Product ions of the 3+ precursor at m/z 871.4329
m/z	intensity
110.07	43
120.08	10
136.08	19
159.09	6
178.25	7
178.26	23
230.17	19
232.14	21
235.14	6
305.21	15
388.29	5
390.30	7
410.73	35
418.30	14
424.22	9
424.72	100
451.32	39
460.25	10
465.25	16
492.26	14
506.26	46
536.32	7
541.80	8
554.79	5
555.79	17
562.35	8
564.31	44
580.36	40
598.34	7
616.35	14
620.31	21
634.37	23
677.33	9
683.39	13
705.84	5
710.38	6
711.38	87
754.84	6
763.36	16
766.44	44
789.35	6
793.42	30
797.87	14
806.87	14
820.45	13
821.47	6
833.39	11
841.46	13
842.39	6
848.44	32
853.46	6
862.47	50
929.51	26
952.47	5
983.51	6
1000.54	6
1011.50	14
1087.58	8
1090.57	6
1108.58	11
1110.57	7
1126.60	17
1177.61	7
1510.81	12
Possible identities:
1) [TMTpro]-C[Carbamidomethyl]VFHYVENGDSAYWEK[TMTpro] - confident, 99%
Molecular formula: C107[13C]14H172N24[15N]4O34S | Bond coverage: 15 of 15 | Order taken from the database: none
Peak labels:
| m/z | ion |
|---|---|
| 424.72 | b4^2 |
| 711.38 | b3 |
| 506.26 | b5^2 |
| 766.44 | y3 |
| 564.31 | b2 |
| 110.07 | imm H |
| 580.36 | y2 |
| 451.32 | y1 |
| 848.44 | b4 |
| 929.51 | y4 |
| 620.31 | b7^2 |
| 136.08 | imm Y |
| 555.79 | b6^2 |
| 465.25 | b1 |
| 763.36 | b10^2 |
| 305.21 | whole tag |
| 492.26 | y5-17^2 |
| 1011.50 | b5 |
| 797.87 | b11-18^2 |
| 806.87 | b11^2 |
| 683.39 | a3 |
| 820.45 | a4 |
| 833.39 | b12-18^2 |
| 120.08 | imm F |
| 677.33 | b8^2 |
| 1087.58 | y6 |
| 562.35 | y2-18 |
| 1110.57 | b6 |
| 536.32 | a2 |
| 159.09 | imm W |
| 1000.54 | y5 |
| 983.51 | y5-17 |
| 754.84 | b10-17^2 |
| 842.39 | b12^2 |
| 705.84 | b9^2 |

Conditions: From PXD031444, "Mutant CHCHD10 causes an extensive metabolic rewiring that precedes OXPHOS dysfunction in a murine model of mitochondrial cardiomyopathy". Source species: Mus musculus. The sample: material: heart. Cleaved with trypsin. Instrument and fragmentation method: Orbitrap Fusion Lumos, HCD.